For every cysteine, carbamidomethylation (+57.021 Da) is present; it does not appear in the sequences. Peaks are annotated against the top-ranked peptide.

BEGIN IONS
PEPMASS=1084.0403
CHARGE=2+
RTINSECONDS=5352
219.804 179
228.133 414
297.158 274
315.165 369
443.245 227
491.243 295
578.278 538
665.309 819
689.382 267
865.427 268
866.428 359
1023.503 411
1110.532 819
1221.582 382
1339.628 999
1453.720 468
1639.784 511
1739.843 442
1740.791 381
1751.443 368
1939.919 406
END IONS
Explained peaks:
  1339.63 y_13
  665.31 y_6
  1110.53 y_11
  578.28 y_5
  1739.84 y_17
  228.13 b_2
  1023.50 y_10
  1939.92 y_19
  1221.58 y_12-17
  315.17 b_3
  491.24 y_4
  297.16 b_3-18
  865.43 y_8
Likeliest peptide: VQSLTDALTQSSASLSSTQDK (secure)
PTMs: none
Chemical formula: C88H151N25O38
Calculated monoisotopic mass: 2166.0652 Da
Precursor error: +0.4 ppm
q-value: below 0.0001
Species: Mus musculus
Observed mass: 2166.066 Da
Order taken from the database: V1-Q2, T5-L8, T9-Q10, S12-A13, S14-L15, T18-K21

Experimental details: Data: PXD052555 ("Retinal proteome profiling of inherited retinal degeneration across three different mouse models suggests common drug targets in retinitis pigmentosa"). Sample source (organism): Mus musculus. Experimental condition: material: retina; genotype: wild type; health: healthy; time: postnatal day 38; setting: dark rearing to postnatal day 28, then cyclic light rearing for 9 days; sex: male. Enzymatic digestion was performed using trypsin. Measured on Q Exactive (HCD).